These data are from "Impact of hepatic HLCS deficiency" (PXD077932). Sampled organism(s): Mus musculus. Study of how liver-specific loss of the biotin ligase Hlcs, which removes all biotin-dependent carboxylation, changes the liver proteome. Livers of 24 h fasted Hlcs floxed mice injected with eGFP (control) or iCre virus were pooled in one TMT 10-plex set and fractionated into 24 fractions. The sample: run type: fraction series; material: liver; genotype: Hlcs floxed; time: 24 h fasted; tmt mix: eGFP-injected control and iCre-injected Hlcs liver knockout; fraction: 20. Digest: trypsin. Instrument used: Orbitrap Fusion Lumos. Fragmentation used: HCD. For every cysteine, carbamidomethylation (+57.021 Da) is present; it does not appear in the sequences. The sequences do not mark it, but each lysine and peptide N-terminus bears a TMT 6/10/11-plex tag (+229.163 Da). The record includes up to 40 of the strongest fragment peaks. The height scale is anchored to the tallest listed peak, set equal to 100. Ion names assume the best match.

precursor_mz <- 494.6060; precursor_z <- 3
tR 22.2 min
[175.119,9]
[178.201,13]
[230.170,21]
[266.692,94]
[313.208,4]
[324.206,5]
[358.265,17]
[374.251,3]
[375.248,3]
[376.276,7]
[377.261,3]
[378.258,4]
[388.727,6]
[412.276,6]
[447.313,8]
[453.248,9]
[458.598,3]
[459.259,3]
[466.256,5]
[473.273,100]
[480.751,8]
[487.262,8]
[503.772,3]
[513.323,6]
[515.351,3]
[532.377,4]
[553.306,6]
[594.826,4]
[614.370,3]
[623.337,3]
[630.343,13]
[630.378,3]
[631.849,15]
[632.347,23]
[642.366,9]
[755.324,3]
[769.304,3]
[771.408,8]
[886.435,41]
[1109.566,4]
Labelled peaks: [(175.12, "y1 +R"), (532.38, "y2 +K"), (266.69, "y2^2"), (324.21, "y3^2 +D"), (388.73, "y4^2 +E"), (453.25, "y5^2 +E"), (503.77, "y6^2 +T"), (553.31, "y7^2 +V"), (515.35, "y2-17"), (630.38, "y3-17"), (412.28, "b2-64"), (513.32, "b3-64"), (642.37, "b4-64"), (771.41, "b5-64"), (886.44, "b6-64"), (473.27, "p-64^3"), (230.17, "cleaved tag")]
Hits:
* M(ox)VTEEDKR (secure)
PTMs: oxidation on M1
Formula: C56[13C]8H110N14[15N]2O21S
Calculated mass: 1480.7961 Da
Share of listed intensity explained: 67%
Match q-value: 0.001
Taxon: Mus musculus
Specificity: one end was not made by the enzyme
Order not shown by the fragments: none